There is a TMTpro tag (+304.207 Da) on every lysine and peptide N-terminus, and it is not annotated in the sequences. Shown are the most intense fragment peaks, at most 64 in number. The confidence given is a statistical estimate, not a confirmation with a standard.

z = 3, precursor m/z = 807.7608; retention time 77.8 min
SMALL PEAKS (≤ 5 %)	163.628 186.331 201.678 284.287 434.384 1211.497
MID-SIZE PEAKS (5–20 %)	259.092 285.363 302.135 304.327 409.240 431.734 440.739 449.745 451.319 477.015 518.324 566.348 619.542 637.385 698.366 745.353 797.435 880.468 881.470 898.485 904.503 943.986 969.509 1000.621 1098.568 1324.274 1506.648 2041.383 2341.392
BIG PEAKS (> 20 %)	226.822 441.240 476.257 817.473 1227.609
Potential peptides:
#1 YETVTAEELLSPM(ox)ADK	0.99
Chemical formula: C94[13C]14H175N19[15N]4O36S
Precursor error: -1.5 ppm
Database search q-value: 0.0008
Precursor neutral mass: 2420.261 Da
Stretches of unproven order: Y1-T3, A6-E7, L9-S11, P12-M13
Fragment matches:
b8	1227.609
y5^2	441.240
y5-CH4SO	817.473
b4	797.435
b5	898.485
y5	881.470
y1	451.319
y6-CH4SO	904.503
y2	566.348
b3	698.366
b5-H2O	880.468
y5-CH4SO^2	409.240
y3	637.385
b7	1098.568
int(TAE)	302.135

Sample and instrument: Digested with trypsin. Instrument | Orbitrap Fusion Lumos.